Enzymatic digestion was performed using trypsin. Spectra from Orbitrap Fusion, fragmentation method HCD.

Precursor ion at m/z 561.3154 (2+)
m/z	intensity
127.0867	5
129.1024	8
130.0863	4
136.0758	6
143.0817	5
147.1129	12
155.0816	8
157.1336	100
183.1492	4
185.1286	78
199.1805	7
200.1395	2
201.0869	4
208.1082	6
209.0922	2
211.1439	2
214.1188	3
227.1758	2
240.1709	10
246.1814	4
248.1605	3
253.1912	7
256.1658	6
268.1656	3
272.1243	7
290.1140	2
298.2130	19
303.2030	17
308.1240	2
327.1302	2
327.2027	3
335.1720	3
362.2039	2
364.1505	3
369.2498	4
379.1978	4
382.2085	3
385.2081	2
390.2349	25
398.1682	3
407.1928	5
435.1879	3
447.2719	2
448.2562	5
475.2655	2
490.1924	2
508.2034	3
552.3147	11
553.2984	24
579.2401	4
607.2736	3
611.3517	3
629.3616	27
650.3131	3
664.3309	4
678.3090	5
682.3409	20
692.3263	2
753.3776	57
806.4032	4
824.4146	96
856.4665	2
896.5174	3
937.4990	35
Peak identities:
y1-H2O	129.1024
y1-NH3	130.0863
immonium Y	136.0758
int. AA	143.0817
y1	147.1129
a2	157.1336
b2	185.1286
int. LI-CO	199.1805
int. AE	201.0869
int. LI	227.1758
y2	246.1814
int. IAA	256.1658
int. AAE	272.1243
int. YSG-H2O	290.1140
b3	298.2130
y3	303.2030
int. YSG	308.1240
int. AEY	364.1505
b4	369.2498
int. IAAE	385.2081
y4	390.2349
int. YSGV	407.1928
int. AAEY	435.1879
y5	553.2984
y6-H2O	664.3309
y6	682.3409
y7	753.3776
y8-H2O	806.4032
y8	824.4146
y9	937.4990
Matches:
1. ALIAAEYSGVK	confident
Formula: C51H84N12O16
Error: +3.0 ppm
Intensity explained: 79%
Observed mass: 1120.616 Da